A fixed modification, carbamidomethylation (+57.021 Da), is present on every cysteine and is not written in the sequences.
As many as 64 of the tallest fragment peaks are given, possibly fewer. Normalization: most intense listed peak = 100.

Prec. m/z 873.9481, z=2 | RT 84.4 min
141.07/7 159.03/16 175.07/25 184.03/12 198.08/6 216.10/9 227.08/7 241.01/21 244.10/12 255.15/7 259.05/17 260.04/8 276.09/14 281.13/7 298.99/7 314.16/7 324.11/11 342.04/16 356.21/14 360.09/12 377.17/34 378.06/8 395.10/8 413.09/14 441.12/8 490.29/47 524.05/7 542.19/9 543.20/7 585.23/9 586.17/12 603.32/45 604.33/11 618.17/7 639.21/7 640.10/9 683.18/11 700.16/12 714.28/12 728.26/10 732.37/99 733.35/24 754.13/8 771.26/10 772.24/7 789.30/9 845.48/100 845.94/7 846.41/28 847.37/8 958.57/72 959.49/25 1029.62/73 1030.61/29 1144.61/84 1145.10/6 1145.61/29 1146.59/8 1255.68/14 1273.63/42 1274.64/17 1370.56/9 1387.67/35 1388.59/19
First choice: unassigned

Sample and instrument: Enzyme used for proteolysis: trypsin. Ion dissociation was performed by HCD. Fragment tolerance: 0.5 m/z.